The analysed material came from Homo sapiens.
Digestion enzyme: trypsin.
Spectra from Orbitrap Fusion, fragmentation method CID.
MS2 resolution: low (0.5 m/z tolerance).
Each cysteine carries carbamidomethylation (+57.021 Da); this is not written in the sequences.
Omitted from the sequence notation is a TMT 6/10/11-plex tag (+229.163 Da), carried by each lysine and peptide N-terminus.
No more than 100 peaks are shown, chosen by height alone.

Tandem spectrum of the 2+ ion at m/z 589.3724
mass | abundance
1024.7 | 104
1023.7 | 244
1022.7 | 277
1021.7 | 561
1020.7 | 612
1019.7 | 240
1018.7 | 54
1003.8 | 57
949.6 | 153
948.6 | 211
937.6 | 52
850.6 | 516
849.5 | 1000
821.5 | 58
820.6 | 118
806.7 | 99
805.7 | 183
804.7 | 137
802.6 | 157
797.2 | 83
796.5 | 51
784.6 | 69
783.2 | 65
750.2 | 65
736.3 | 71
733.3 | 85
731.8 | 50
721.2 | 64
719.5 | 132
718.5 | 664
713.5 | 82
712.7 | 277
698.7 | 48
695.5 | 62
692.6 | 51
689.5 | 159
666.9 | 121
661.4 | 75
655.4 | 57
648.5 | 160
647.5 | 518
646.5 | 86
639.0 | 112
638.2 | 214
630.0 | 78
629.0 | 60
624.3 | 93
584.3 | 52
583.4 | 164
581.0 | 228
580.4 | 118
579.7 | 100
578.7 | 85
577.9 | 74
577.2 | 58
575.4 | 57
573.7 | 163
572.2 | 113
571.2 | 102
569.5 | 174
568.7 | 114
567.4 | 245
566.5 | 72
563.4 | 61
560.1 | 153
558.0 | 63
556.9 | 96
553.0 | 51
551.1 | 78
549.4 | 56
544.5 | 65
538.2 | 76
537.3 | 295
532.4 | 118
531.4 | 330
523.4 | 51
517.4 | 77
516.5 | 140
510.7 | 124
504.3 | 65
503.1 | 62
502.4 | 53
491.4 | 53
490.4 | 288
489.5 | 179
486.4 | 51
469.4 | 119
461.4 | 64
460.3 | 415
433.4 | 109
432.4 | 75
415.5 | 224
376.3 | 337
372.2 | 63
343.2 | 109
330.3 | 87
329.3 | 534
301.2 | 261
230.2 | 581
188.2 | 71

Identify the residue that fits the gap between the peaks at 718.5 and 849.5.
The interval measures 131.0 and matches methionine (M), residue mass 131.0.

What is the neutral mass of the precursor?
Applying (m/z − 1.00728) × 2 yields 1176.730 Da.

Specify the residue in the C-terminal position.
Lysine, i.e. K.

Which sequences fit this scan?
1. VMAGTLK: fairly high

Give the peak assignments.
a1 = 301.2 | b1 = 329.3 | y1 = 376.3 | a2 = 432.4 | b2 = 460.3 | b2 13C = 461.4 | y2 = 489.5 | b3 = 531.4 | b3 13C = 532.4 | parent-H2O++ = 580.4 | y4 = 647.5 | y4 13C = 648.5 | b5 = 689.5 | y5 = 718.5 | y5 13C = 719.5 | b6 = 802.6 | y6 = 849.5 | y6 13C = 850.6

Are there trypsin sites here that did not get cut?
There are none.

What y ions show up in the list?
y1, y2, y4, y5 and y6.

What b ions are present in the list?
b1, b2, b3, b5 and b6.